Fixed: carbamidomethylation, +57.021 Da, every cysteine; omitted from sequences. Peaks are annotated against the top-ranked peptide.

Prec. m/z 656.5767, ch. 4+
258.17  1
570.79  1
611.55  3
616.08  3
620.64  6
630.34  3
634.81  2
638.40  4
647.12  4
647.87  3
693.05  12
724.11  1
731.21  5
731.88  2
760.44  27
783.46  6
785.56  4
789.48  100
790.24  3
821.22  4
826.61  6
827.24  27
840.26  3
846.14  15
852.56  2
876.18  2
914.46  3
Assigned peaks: 789.48 [y19(3+)], 760.44 [y18(3+)], 827.24 [y20(3+)], 846.14 [y21(3+)], 785.56 [y12(2+)], 914.46 [y14(2+)], 634.81 [y10(2+)], 258.17 [b3]
Interpretation: SGLSSDLK(+8)EEWDQYSK(+8)EELVEK(+8)
Estimated probability: 0.99
Modifications: a heavy SILAC label on K8, a heavy SILAC label on K16 and a heavy SILAC label on K22 | Theoretical neutral mass: 2622.2763 Da | Share of listed intensity explained: 71% | Bonds covered: 7 of 21 | Order not fixed by the main ion series: S5-K8, W11-D12, Q13-K22

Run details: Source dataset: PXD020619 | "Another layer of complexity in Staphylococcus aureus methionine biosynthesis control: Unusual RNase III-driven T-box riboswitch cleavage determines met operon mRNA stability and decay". The specimen is from Staphylococcus aureus subsp. aureus str. Newman. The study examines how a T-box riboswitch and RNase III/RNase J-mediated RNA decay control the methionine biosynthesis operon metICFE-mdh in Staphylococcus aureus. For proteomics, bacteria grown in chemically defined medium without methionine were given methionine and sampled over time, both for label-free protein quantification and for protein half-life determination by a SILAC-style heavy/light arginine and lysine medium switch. Conditions of this sample: strain: Newman; material: cells; medium: chemically defined medium without methionine; treatment: methionine addition after methionine deprivation; dose: 10 mM methionine. Enzyme: trypsin. Fragment m/z values are accurate only to about 0.5.